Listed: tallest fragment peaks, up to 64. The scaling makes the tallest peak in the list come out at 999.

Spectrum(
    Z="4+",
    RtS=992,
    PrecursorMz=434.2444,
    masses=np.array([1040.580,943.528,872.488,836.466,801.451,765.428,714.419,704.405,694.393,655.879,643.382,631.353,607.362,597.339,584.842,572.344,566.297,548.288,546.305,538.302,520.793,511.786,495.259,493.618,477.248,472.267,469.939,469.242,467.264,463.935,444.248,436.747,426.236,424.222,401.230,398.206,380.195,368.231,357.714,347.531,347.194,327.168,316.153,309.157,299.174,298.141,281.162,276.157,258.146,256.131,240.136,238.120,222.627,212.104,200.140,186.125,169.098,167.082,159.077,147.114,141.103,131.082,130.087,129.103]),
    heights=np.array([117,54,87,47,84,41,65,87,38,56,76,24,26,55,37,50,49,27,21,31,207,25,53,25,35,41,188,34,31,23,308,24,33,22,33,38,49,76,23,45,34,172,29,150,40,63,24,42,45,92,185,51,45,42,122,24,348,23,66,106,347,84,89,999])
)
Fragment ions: y1-H2O+ 129.103, y1-NH3+ 130.087, AS-CO internal 131.082, a2+ 141.103, y1+ 147.114, AS internal 159.077, b2+ 169.098, AK internal 200.140, y4++ 222.627, b3-H2O+ 238.120, APA internal 240.136, b3+ 256.131, y2-H2O+ 258.146, y2+ 276.157, PAE internal 298.141, a4+ 299.174, b4-H2O+ 309.157, b4+ 327.168, y3+ 347.194, y11+++ 347.531, y7++ 357.714, PAAK internal 368.231, PAASA internal 398.206, y8++ 401.230, b5+ 424.222, y4-H2O+ 426.236, y9++ 436.747, y4+ 444.248, b11++ 467.264, PAASAA internal 469.242, y15+++ 469.939, y10++ 472.267, b6-H2O+ 477.248, y16+++ 493.618, b6+ 495.259, y11-H2O++ 511.786, y11++ 520.793, a7+ 538.302, b13++ 546.305, b7-H2O+ 548.288, b7+ 566.297, y5+ 572.344, y12++ 584.842, y6+ 643.382, y14++ 655.879, b8+ 694.393, y15++ 704.405, y7+ 714.419, y8+ 801.451, y9+ 872.488, y10+ 943.528, y11+ 1040.580
Sequences that fit:
#1 PASAPAAKPAASAAKPAEK (0.99)
Modified residues: none; Molecular formula: C76H128N22O24; Theoretical neutral mass: 1732.9472 Da; Precursor mass error: +0.8 ppm; Cleavages seen: 17 of 18; Species: Trichoplusia ni; Measured neutral mass: 1732.948 Da; Residues the ladder does not order: P1-A2

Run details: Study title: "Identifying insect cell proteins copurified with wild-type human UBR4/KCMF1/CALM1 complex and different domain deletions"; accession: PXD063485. Sample origin: Trichoplusia ni. Recorded for this sample: strain: High Five cells; material: purified recombinant human UBR4/KCMF1/CALM1 complex with copurified insect proteins; extract: HisTrap affinity and size-exclusion purification. Proteins were digested with trypsin. How were the spectra acquired? On Orbitrap Exploris 480, using HCD.